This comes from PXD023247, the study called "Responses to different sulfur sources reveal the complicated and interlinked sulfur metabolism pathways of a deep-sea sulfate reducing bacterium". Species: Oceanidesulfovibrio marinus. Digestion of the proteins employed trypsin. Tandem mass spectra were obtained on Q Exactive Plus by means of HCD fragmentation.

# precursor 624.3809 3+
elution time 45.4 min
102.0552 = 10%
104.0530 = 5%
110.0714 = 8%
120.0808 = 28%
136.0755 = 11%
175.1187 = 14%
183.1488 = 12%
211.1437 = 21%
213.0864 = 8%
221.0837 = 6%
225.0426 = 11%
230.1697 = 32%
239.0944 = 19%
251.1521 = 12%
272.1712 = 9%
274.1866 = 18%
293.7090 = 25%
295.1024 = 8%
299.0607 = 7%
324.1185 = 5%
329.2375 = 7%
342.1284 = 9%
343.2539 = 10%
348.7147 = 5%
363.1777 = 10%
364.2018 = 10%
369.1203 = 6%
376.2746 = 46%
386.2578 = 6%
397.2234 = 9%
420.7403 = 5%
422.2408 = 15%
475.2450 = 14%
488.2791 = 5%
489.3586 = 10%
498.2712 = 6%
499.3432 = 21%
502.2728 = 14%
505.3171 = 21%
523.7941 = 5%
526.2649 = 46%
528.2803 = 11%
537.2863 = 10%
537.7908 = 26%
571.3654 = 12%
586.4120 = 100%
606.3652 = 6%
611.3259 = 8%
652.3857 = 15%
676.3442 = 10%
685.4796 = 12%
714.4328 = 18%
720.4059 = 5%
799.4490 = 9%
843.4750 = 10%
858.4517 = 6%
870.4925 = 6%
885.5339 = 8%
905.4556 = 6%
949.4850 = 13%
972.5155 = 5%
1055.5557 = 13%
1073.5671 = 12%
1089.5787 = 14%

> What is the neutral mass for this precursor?
From (m/z − 1.00728) × 3 we get 1870.121 Da.

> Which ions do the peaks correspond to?
y1 (376.27) | y2 (489.36) | y3 (586.41) | y3 2+ (293.71) | y4 (685.48) | b2 (386.26) | b3 (499.34) | b5 (714.43) | b6 (843.48) | b7 (972.52) | b8 (1073.57) | b8-H2O (1055.56) | imm E (102.06) | whole tag (230.17)

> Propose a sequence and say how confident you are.
(+229.16)-GVISQEETLVPLK(+229.16)
Posterior probability: 0.99

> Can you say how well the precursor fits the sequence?
Expected m/z 624.3800; deviation +1.5 ppm.